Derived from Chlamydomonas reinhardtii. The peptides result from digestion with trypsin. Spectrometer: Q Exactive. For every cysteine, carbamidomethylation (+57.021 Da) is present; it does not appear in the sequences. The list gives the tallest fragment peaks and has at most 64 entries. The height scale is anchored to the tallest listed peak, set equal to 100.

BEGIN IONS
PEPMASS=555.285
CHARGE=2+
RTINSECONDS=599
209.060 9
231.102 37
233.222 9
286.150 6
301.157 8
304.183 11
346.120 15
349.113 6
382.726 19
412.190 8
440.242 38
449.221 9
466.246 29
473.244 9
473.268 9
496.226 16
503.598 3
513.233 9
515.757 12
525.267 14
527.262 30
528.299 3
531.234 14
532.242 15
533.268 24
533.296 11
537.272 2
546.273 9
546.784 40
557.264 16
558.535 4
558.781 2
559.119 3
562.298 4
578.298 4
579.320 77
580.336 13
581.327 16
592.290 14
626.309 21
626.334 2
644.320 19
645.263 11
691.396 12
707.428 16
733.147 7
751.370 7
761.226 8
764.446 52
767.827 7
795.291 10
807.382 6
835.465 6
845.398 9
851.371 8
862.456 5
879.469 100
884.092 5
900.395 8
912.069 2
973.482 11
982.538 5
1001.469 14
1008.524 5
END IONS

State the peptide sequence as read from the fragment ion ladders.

The uncharged mass of the precursor at m/z 555.285 (2+) is 1108.555 Da.

The y series is read from the C-terminus and starts from water plus a proton (19.018):
y? 466.246: +447.228 = a stretch of undetermined residues
y? 579.320: +113.074 = L/I
y? 707.428: +128.108 = K
y? 764.446: +57.018 = G
y? 879.469: +115.023 = D
y? 1008.524: +129.055 = E
Beyond the last y ion, up to the whole peptide (MH+): 101.04 = T

Stepping through the b ions from the N-terminus, beginning from a proton (1.007):
b2 231.102: +230.095 = a gap, perhaps E + T, or M + V
b3 346.120: +115.018 = D
b5 531.234: +185.114 = a gap, perhaps G + K
b6 644.320: +113.086 = L/I
b7 807.382: +163.062 = Y
Between the last b ion and the whole peptide (MH+ - H2O): 284.17 = a gap, perhaps Q + R

These steps get as far as TEDGKLY[284.17 Da], leaving the gaps open. Any L could be I.

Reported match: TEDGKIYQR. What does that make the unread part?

QR accounts for the 284.17 gap (calc. 284.160).
Whole peptide: calculated 1108.551 Da, measured 1108.555.

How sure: high
Matched peaks:
879.469 → y7
579.320 → y4
764.446 → y6
440.242 → y7 2+
231.102 → b2
466.246 → y3
626.309 → b6-H2O
644.320 → b6
382.726 → y6 2+
707.428 → y5
346.120 → b3
531.234 → b5
546.273 → precursor-H2O 2+
449.221 → y3-NH3
513.233 → b5-H2O
807.382 → b7
286.150 → y2-NH3
862.456 → y7-NH3
1008.524 → y8
562.298 → y4-NH3